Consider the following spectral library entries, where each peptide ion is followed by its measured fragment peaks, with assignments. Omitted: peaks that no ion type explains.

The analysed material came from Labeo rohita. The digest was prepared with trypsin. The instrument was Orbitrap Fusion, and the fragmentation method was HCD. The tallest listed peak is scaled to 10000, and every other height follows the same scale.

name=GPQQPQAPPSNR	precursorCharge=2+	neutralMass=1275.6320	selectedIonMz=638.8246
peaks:
peak_mz 866.442, intensity 10000, ion y8
peak_mz 570.296, intensity 3228, ion y5
peak_mz 411.197, intensity 1836, ion b4
peak_mz 101.070, intensity 1365, ion imm(Q)
peak_mz 283.138, intensity 1359, ion b3
peak_mz 641.331, intensity 1029, ion y6
peak_mz 175.117, intensity 925, ion y1
peak_mz 994.511, intensity 922, ion y9
peak_mz 155.080, intensity 905, ion b2
peak_mz 127.085, intensity 896, ion a2
peak_mz 226.117, intensity 739, ion int. PQ
peak_mz 354.175, intensity 647, ion int. PQQ
peak_mz 488.746, intensity 577, ion y9-H2O++
peak_mz 473.246, intensity 497, ion y4
peak_mz 1122.567, intensity 464, ion y10
peak_mz 769.392, intensity 365, ion y7
peak_mz 265.125, intensity 354, ion b3-H2O
peak_mz 553.266, intensity 350, ion y5-NH3
peak_mz 630.307, intensity 342, ion prec-NH3++
peak_mz 297.153, intensity 335, ion int. PQA
peak_mz 394.170, intensity 311, ion b4-NH3
Posterior probability: 0.99

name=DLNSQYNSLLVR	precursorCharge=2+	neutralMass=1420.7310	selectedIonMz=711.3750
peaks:
peak_mz 201.122, intensity 10000, ion a2
peak_mz 864.486, intensity 9580, ion y7
peak_mz 229.117, intensity 5181, ion b2
peak_mz 1079.573, intensity 4802, ion y9
peak_mz 701.424, intensity 4590, ion y6
peak_mz 175.117, intensity 4580, ion y1
peak_mz 136.075, intensity 4041, ion imm(Y)
peak_mz 992.540, intensity 3594, ion y8
peak_mz 587.381, intensity 2345, ion y5
peak_mz 343.159, intensity 2021, ion b3
peak_mz 1193.610, intensity 1708, ion y10
peak_mz 274.187, intensity 1526, ion y2
peak_mz 387.268, intensity 1438, ion y3
peak_mz 1176.607, intensity 1400, ion y10-NH3
peak_mz 500.353, intensity 1296, ion y4
peak_mz 975.529, intensity 1179, ion y8-NH3
peak_mz 412.182, intensity 997, ion b4-H2O
peak_mz 325.150, intensity 965, ion b3-H2O
peak_mz 430.188, intensity 890, ion b4
peak_mz 588.804, intensity 887, ion y10-NH3++
peak_mz 101.070, intensity 732, ion imm(Q)
Posterior probability: 0.99

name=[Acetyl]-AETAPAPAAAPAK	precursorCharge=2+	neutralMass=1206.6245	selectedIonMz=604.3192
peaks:
peak_mz 793.449, intensity 10000, ion y9
peak_mz 326.132, intensity 9819, ion b3-H2O
peak_mz 397.168, intensity 3447, ion b4-H2O
peak_mz 625.361, intensity 2913, ion y7
peak_mz 479.258, intensity 2681, ion int. PAPAAA
peak_mz 315.200, intensity 2058, ion y3
peak_mz 344.142, intensity 1893, ion b3
peak_mz 243.095, intensity 1799, ion b2
peak_mz 311.169, intensity 1467, ion int. APAA
peak_mz 147.111, intensity 1270, ion y1
peak_mz 129.101, intensity 1233, ion y1-H2O
peak_mz 169.095, intensity 1069, ion int. AP
peak_mz 114.054, intensity 947, ion b1
peak_mz 240.132, intensity 898, ion int. APA
peak_mz 218.147, intensity 895, ion y2
peak_mz 386.235, intensity 877, ion y4
peak_mz 313.185, intensity 849, ion y7++
peak_mz 102.054, intensity 811, ion imm(E)
peak_mz 408.221, intensity 793, ion int. PAPAA
peak_mz 864.477, intensity 685, ion y10
peak_mz 141.101, intensity 624, ion int. AP-CO
peak_mz 130.085, intensity 616, ion y1-NH3
peak_mz 696.397, intensity 588, ion y8
peak_mz 397.227, intensity 539, ion y9++
peak_mz 457.273, intensity 490, ion y5
peak_mz 337.186, intensity 466, ion int. APAP
peak_mz 145.096, intensity 424, ion int. TA-CO
peak_mz 173.090, intensity 391, ion int. TA
peak_mz 965.534, intensity 352, ion y11
peak_mz 316.148, intensity 329, ion a3
peak_mz 415.176, intensity 210, ion b4
peak_mz 528.306, intensity 205, ion y6
peak_mz 297.189, intensity 202, ion y3-H2O
peak_mz 155.080, intensity 197, ion int. TA-H2O
peak_mz 200.138, intensity 188, ion y2-H2O
Posterior probability: 0.99

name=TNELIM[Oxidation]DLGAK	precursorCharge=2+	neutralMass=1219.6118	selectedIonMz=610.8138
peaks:
peak_mz 440.210, intensity 10000, ion b4-H2O
peak_mz 650.310, intensity 7563, ion y6
peak_mz 763.391, intensity 6244, ion y7
peak_mz 458.220, intensity 3368, ion b4
peak_mz 586.313, intensity 3348, ion y6-CH4SO
peak_mz 699.394, intensity 2857, ion y7-CH4SO
peak_mz 129.101, intensity 2642, ion y1-H2O
peak_mz 102.054, intensity 2083, ion imm(E)
peak_mz 258.143, intensity 1582, ion y3-NH3
peak_mz 571.301, intensity 1265, ion b5
peak_mz 147.112, intensity 1242, ion y1
peak_mz 216.095, intensity 1122, ion b2
peak_mz 201.121, intensity 987, ion y2-NH3
peak_mz 632.301, intensity 840, ion y6-H2O
peak_mz 388.251, intensity 510, ion y4
Posterior probability: 0.99

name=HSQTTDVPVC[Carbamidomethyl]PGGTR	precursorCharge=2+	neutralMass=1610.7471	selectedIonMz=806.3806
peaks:
peak_mz 843.409, intensity 10000, ion y8
peak_mz 225.097, intensity 5537, ion b2
peak_mz 797.371, intensity 5340, ion prec-H2O++
peak_mz 110.070, intensity 4803, ion imm(H)
peak_mz 942.475, intensity 3823, ion y9
peak_mz 1259.595, intensity 2890, ion y12
peak_mz 769.343, intensity 2882, ion b7
peak_mz 1387.651, intensity 2708, ion y13
peak_mz 670.276, intensity 2658, ion b6
peak_mz 1474.684, intensity 2627, ion y14
peak_mz 1158.547, intensity 1950, ion y11
peak_mz 1057.499, intensity 1920, ion y10
peak_mz 487.259, intensity 1805, ion y5
peak_mz 353.155, intensity 1037, ion b3
peak_mz 751.333, intensity 947, ion b7-H2O
peak_mz 647.290, intensity 882, ion y6
peak_mz 1370.625, intensity 875, ion y13-NH3
peak_mz 741.350, intensity 834, ion a7
peak_mz 652.263, intensity 806, ion b6-H2O
peak_mz 436.191, intensity 732, ion b4-H2O
peak_mz 335.144, intensity 728, ion b3-H2O
peak_mz 454.202, intensity 651, ion b4
peak_mz 197.102, intensity 587, ion a2
peak_mz 1125.494, intensity 525, ion b10
peak_mz 470.234, intensity 436, ion y5-NH3
peak_mz 216.096, intensity 408, ion int. SQ
peak_mz 207.087, intensity 406, ion b2-H2O
peak_mz 746.353, intensity 374, ion y7
peak_mz 965.466, intensity 364, ion b9
peak_mz 175.118, intensity 363, ion y1
peak_mz 630.262, intensity 355, ion y6-NH3
peak_mz 1369.635, intensity 340, ion y13-H2O
peak_mz 555.252, intensity 309, ion b5
peak_mz 826.385, intensity 292, ion y8-NH3
peak_mz 537.238, intensity 286, ion b5-H2O
peak_mz 1241.581, intensity 250, ion y12-H2O
peak_mz 390.207, intensity 200, ion y4
peak_mz 685.325, intensity 157, ion y13-H2O++
peak_mz 1242.562, intensity 152, ion y12-NH3
Posterior probability: 0.99

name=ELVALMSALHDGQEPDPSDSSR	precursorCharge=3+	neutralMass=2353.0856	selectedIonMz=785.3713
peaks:
peak_mz 648.290, intensity 10000, ion y6
peak_mz 215.137, intensity 5469, ion a2
peak_mz 243.132, intensity 5132, ion b2
peak_mz 860.367, intensity 4199, ion y8
peak_mz 914.884, intensity 3232, ion y17++
peak_mz 1006.942, intensity 2937, ion y19++
peak_mz 324.189, intensity 2881, ion b3-H2O
peak_mz 849.364, intensity 2390, ion y16++
peak_mz 395.226, intensity 2194, ion b4-H2O
peak_mz 349.180, intensity 2156, ion y3
peak_mz 971.423, intensity 2118, ion y18++
peak_mz 342.200, intensity 1815, ion b3
peak_mz 1289.526, intensity 1538, ion y12
peak_mz 175.117, intensity 1506, ion y1
peak_mz 713.791, intensity 1450, ion y13++
peak_mz 413.236, intensity 1250, ion b4
peak_mz 1174.498, intensity 1050, ion y11
peak_mz 225.122, intensity 1029, ion b2-H2O
peak_mz 213.085, intensity 865, ion int. PD
peak_mz 186.086, intensity 776, ion int. GQ
peak_mz 171.111, intensity 760, ion int. VA
peak_mz 989.414, intensity 737, ion y9
peak_mz 110.070, intensity 724, ion imm(H)
peak_mz 324.649, intensity 710, ion y6++
peak_mz 284.194, intensity 703, ion int. LVA
peak_mz 185.091, intensity 681, ion int. PS
peak_mz 770.330, intensity 665, ion y14++
peak_mz 430.687, intensity 641, ion y8++
peak_mz 1426.575, intensity 564, ion y13
peak_mz 763.319, intensity 515, ion y7
peak_mz 438.167, intensity 513, ion int. HDGQ
peak_mz 101.070, intensity 505, ion imm(Q)
Posterior probability: 0.99